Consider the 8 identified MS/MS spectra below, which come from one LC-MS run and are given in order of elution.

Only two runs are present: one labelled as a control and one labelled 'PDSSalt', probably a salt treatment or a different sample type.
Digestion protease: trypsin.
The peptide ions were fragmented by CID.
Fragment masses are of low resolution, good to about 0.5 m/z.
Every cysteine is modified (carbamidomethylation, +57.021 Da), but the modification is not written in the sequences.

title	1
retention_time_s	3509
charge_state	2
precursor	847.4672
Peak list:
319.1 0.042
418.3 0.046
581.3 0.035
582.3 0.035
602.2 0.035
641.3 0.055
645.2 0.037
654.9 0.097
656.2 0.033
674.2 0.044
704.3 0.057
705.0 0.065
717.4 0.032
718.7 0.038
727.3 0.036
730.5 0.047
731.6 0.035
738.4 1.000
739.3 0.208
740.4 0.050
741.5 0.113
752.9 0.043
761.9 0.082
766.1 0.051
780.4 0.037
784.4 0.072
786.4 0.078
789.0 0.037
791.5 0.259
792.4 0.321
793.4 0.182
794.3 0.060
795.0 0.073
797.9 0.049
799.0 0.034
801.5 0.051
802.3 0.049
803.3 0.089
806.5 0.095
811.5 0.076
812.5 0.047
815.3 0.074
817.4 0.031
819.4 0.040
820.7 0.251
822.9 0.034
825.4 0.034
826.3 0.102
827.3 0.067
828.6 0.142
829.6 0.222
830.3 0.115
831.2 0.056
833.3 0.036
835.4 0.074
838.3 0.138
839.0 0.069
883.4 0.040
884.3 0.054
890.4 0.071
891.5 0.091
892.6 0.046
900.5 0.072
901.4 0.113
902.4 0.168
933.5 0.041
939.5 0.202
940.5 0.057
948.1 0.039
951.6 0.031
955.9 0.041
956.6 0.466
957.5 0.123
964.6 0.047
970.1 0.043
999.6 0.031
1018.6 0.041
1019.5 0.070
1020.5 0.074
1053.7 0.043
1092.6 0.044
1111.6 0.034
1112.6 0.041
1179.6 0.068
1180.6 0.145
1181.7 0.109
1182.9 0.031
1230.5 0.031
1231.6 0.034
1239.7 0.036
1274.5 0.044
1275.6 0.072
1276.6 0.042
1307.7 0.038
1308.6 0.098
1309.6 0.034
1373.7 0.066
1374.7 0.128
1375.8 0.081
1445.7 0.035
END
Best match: LVQNFQLLPPPGQDK
Conf.: 90%
Ion assignments:
b5+: 602.2
y6+: 641.3
b6+: 730.5
y7+: 738.4
y7+ M+1: 739.3
y13++: 741.5
b7-H2O+: 825.4
p-H2O++: 838.3
b8-NH3+: 939.5
b8-NH3+ M+1: 940.5
b8+: 956.6
b8+ M+1: 957.5
y9+: 964.6
b9+: 1053.7
y10+: 1092.6
y11+: 1239.7

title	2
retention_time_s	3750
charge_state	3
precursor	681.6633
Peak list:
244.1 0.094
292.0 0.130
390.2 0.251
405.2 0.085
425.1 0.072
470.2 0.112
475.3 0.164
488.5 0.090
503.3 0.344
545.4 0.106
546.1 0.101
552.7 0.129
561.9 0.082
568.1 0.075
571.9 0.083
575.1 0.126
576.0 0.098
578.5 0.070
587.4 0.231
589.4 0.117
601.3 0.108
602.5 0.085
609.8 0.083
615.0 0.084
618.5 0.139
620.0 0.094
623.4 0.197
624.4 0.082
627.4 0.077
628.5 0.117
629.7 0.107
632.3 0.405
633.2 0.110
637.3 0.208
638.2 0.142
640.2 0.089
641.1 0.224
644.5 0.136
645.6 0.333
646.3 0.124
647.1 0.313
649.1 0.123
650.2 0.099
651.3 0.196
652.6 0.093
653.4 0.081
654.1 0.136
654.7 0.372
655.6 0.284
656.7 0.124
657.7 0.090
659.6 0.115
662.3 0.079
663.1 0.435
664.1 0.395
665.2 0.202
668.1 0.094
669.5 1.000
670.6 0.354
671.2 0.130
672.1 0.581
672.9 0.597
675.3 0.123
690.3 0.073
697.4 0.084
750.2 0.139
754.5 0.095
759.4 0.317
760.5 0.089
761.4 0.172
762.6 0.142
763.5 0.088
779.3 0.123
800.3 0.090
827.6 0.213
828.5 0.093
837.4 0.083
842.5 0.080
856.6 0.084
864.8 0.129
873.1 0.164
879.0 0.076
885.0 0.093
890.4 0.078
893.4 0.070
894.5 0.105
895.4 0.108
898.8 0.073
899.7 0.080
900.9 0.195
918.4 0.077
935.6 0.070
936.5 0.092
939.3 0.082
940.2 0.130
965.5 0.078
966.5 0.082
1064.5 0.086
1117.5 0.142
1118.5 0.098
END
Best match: QTGPPASADNPLDFSGVDVR
Conf.: 90%
Ion assignments:
b10++ or y4-H2O+: 470.2
y4+: 488.5
y5+: 545.4
y10++: 552.7
y11++: 609.8
y6+: 632.3
y6+ M+1: 633.2
y7-H2O+: 761.4
y7+: 779.3
y17++: 879.0
y8+: 894.5
b10+: 939.3

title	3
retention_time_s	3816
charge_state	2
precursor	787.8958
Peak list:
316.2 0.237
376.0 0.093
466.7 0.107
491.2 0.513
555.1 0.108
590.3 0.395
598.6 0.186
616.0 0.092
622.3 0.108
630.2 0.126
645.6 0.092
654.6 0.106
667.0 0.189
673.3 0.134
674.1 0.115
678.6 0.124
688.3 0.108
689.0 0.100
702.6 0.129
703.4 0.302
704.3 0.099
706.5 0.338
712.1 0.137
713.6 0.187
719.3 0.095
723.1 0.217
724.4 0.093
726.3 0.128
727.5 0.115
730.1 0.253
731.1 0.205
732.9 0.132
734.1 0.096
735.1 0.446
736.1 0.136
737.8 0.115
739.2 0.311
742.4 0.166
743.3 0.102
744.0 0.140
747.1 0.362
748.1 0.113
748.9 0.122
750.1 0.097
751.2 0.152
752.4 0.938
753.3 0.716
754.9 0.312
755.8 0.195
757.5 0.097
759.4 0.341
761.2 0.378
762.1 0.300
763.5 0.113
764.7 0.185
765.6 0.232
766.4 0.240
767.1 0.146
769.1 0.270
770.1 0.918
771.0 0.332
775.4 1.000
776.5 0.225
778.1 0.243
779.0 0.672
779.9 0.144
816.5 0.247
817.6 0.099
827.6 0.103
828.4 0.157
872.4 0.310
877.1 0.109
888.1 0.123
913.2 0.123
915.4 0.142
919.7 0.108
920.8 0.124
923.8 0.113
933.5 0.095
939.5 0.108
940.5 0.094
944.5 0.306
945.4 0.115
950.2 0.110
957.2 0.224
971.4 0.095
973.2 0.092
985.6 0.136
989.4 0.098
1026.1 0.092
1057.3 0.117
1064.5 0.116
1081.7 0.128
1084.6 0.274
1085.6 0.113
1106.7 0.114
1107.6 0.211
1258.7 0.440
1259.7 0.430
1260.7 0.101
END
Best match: LEDCIQLLVDSNR
Conf.: 99%
Ion assignments:
y4+: 491.2
y5+: 590.3
y11++: 667.0
y6+: 703.4
y6+ M+1: 704.3
b6+: 759.4
p-H2O++: 779.0
y7+: 816.5
y7+ M+1: 817.6
b7+: 872.4
y8+: 944.5
y8+ M+1: 945.4
b8+: 985.6
b9+: 1084.6
b9+ M+1: 1085.6

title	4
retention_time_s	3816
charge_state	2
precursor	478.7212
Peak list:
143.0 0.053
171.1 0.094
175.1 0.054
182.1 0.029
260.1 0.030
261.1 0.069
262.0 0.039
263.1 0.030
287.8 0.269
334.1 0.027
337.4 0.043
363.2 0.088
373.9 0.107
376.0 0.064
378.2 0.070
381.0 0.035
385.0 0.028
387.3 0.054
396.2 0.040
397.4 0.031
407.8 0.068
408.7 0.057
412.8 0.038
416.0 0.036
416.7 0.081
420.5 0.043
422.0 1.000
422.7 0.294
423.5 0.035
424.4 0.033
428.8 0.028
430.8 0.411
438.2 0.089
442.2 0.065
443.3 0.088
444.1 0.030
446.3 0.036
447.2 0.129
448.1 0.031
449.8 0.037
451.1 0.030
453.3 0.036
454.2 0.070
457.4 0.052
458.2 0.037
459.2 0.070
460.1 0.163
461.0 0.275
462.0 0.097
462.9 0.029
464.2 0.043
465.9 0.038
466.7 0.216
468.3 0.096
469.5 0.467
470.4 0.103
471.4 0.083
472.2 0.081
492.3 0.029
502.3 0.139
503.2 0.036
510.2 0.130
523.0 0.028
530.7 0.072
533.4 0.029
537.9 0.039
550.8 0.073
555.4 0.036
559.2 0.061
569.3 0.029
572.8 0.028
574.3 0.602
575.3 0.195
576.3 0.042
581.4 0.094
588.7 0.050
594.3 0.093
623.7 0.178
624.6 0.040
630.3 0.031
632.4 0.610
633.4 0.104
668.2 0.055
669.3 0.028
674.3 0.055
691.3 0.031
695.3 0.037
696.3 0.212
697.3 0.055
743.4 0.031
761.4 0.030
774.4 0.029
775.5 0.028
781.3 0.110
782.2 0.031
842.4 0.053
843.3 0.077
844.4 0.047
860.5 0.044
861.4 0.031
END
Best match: [+42.0106]-AFDAFTDK
Conf.: 99%
Ion assignments:
b2+: 261.1
y3+: 363.2
y7++: 422.0
b4+: 447.2
b4+ M+1: 448.1
p-H2O++: 469.5
y4-H2O+: 492.3
y4+: 510.2
y5+: 581.4
b5+: 594.3
b6+: 695.3
y6+: 696.3
y6+ M+1: 697.3
y7+: 843.3
y7+ M+1: 844.4

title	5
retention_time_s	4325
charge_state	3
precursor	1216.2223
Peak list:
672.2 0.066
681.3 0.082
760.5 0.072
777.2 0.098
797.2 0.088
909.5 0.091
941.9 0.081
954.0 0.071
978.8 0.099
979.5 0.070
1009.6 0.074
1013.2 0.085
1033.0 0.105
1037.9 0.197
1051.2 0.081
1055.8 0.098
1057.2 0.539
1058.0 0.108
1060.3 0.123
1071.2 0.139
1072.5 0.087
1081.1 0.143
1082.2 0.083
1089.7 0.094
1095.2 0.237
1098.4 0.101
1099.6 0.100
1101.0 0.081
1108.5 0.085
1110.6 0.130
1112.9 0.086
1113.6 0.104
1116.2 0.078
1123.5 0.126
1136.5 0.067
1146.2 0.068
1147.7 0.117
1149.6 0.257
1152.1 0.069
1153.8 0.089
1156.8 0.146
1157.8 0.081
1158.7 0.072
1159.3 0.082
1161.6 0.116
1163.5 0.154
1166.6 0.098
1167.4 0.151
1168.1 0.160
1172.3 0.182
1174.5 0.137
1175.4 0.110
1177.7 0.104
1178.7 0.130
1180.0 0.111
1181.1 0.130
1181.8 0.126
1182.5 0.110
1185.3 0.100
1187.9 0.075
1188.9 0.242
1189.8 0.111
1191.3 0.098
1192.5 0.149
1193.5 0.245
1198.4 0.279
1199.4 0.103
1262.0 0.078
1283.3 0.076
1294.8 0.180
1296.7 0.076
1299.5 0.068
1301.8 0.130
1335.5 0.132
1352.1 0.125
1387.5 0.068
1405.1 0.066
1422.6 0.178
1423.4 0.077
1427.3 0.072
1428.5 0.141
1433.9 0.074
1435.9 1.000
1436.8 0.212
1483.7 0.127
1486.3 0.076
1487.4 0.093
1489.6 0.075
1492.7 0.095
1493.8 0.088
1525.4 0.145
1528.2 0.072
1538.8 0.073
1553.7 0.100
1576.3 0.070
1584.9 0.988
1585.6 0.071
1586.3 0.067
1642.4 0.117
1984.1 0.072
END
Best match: EAYDPSNPANFGLIQHQQVDSPDDVIDNTGFDK
Conf.: 99%
Ion assignments:
y6+: 681.3
b7+: 777.2
y8+: 909.5
b17++: 941.9
b19++: 1055.8
y29+++: 1057.2
b20++: 1112.9
y10+: 1123.5
y20++: 1136.5
b21-H2O++: 1147.7
b21++: 1156.8
y21++: 1192.5
y23++: 1294.8
y12+: 1335.5
y24++: 1352.1
y25++: 1387.5
y13+: 1422.6
y26++: 1435.9
b27++ or y27-H2O++: 1483.7
b14+: 1489.6
y27++: 1492.7
y29++: 1584.9
y30++: 1642.4

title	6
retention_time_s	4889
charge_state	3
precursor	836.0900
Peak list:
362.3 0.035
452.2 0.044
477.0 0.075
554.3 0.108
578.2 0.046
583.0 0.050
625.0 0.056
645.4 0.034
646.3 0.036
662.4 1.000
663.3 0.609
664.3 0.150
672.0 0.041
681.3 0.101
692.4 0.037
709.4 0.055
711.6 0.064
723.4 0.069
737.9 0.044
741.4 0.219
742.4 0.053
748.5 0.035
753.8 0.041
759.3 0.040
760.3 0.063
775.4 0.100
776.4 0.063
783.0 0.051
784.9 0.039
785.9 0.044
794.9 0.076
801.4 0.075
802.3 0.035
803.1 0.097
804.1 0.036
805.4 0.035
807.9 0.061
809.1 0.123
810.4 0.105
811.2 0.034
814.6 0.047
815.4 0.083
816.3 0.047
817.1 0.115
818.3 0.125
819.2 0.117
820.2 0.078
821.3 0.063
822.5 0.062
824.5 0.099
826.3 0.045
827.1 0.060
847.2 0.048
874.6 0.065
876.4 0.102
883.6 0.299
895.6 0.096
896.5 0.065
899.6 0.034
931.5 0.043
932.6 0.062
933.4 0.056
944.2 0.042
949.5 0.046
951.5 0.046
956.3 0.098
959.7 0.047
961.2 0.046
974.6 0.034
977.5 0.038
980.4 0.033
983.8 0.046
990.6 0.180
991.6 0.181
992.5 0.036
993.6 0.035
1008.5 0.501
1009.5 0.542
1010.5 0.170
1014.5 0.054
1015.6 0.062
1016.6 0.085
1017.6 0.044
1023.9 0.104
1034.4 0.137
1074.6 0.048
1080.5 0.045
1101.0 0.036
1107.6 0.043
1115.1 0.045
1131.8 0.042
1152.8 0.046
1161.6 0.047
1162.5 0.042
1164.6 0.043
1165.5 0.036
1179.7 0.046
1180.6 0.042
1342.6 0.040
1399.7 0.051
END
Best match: ALGSELGLPIEVYGPEATMTGICK
Conf.: 99%
Ion assignments:
y10++ or b6-NH3+: 554.3
y5+: 578.2
y6+: 709.4
b8+: 741.4
b8+ M+1: 742.4
y7+: 810.4
y7+ M+1: 811.2
y16++: 883.6
b10+: 951.5
b19-H2O++: 956.3
y10+: 1107.6
y11+: 1164.6
y11+ M+1: 1165.5
b12+: 1179.7
b13+: 1342.6
b14+: 1399.7

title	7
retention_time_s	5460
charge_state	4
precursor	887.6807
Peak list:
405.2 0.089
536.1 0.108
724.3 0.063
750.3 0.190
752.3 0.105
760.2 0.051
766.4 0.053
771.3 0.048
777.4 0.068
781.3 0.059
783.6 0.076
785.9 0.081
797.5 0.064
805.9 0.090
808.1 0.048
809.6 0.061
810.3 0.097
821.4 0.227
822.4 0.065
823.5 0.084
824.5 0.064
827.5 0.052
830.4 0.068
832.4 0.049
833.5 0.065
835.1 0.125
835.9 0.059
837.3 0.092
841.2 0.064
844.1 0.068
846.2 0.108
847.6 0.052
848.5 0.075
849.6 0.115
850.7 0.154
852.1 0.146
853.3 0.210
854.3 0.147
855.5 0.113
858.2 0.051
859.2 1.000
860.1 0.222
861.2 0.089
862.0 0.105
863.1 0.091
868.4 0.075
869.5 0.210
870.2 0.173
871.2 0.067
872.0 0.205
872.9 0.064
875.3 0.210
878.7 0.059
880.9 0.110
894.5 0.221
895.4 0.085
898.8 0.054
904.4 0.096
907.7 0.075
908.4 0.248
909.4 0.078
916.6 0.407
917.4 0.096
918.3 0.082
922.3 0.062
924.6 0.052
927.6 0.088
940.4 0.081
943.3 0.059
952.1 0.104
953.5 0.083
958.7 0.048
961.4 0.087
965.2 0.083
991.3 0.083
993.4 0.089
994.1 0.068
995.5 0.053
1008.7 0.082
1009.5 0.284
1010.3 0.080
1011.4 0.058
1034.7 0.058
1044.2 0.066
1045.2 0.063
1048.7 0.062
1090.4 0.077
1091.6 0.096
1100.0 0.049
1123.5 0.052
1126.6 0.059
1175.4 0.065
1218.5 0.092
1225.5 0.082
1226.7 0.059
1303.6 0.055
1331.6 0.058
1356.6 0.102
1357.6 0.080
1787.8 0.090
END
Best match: AASAIESFALEQLEANAAPPEVSELTSADVMEEK
Conf.: 99%
Ion assignments:
y3+: 405.2
y4+: 536.1
y6+: 750.3
b8+: 777.4
y7+: 821.4
y7+ M+1: 822.4
b9-H2O+: 830.4
y15++: 832.4
b9+: 848.5
b17++: 859.2
y16++: 880.9
b18++: 894.5
y8+: 908.4
y8+ M+1: 909.4
y17++: 916.6
y18++: 952.1
b10+: 961.4
y9+: 1009.5
y9+ M+1: 1010.3
b11+: 1090.4
y21-H2O++: 1100.0
b12+: 1218.5
b13+: 1331.6
b18+: 1787.8

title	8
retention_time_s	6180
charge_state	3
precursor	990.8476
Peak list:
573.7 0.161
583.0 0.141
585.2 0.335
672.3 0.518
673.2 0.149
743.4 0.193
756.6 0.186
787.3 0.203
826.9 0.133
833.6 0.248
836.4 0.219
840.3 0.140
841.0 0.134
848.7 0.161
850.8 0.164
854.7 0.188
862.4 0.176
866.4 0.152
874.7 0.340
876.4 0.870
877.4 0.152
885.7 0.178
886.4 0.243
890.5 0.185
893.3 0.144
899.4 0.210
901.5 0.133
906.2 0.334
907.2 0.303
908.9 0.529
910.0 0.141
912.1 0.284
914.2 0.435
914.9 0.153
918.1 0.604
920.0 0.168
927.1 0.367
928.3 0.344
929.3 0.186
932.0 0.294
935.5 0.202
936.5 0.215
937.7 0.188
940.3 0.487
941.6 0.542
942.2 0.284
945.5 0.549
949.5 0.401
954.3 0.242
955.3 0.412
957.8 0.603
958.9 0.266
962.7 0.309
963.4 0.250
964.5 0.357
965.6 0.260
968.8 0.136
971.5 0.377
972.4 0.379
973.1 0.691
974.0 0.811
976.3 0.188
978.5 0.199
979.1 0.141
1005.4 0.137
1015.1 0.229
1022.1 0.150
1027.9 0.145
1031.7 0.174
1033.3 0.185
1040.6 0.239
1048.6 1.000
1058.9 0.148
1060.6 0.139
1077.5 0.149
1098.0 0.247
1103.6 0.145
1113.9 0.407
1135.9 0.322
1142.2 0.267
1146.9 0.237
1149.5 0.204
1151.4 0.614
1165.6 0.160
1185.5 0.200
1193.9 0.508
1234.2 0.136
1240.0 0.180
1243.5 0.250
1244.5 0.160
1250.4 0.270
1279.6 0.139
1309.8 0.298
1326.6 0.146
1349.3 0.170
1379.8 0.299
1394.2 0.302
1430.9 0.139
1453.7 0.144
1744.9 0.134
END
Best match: VSEVAALFGADPAALLAANALDFASPGAANR
Conf.: 90%
Ion assignments:
y6+: 585.2
y7+: 672.3
y7+ M+1: 673.2
y8+: 743.4
y17++: 836.4
y9+: 890.5
b20-H2O++: 918.1
b20++: 927.1
b10+: 945.5
y10+: 1005.4
b11+: 1060.6
y23++: 1077.5
y24++: 1151.4
b25++: 1193.9
y26++: 1243.5